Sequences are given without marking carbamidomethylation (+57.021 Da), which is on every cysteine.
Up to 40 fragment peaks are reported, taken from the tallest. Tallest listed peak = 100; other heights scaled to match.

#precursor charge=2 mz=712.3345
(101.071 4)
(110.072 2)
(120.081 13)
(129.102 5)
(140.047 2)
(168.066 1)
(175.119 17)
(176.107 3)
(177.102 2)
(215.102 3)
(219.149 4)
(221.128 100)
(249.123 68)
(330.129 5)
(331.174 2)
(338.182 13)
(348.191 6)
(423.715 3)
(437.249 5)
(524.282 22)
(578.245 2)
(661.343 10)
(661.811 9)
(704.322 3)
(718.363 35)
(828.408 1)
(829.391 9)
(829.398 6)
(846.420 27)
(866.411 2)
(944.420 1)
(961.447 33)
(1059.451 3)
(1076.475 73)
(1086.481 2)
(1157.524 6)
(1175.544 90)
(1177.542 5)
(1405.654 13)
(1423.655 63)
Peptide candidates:
#1 TFVDDQGHSVYR, probability 99%
Mass error: +1.2 ppm
Matched intensity: 93%
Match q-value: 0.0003
Protein's organism: Nematostella vectensis
Order taken from the database: none
Assignments: imm(Q) at 101.071 | imm(H) at 110.072 | imm(F) at 120.081 | y(1) at 175.119 | internal VD at 215.102 | a(2) at 221.128 | b(2) at 249.123 | internal VDD at 330.129 | y(2) at 338.182 | b(3) at 348.191 | y(7)(2+) at 423.715 | y(3) at 437.249 | y(4) at 524.282 | b(5) at 578.245 | y(5) at 661.343 | y(11)(2+) at 661.811 | y(6) at 718.363 | y(7)-H2O at 828.408 | y(7)-NH3 at 829.398 | y(7) at 846.420 | y(8)-NH3 at 944.420 | y(8) at 961.447 | y(9)-NH3 at 1059.451 | y(9) at 1076.475 | b(10) at 1086.481 | y(10)-H2O at 1157.524 | y(10) at 1175.544 | precursor at 1423.655

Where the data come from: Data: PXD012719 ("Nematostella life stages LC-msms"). The sample derives from Nematostella vectensis. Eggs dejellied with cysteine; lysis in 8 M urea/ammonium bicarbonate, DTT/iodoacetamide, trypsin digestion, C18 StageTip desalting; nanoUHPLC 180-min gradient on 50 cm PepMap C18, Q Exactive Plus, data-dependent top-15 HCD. Proteolytic enzyme: trypsin. Note that fragments of known charge are reported as if singly charged.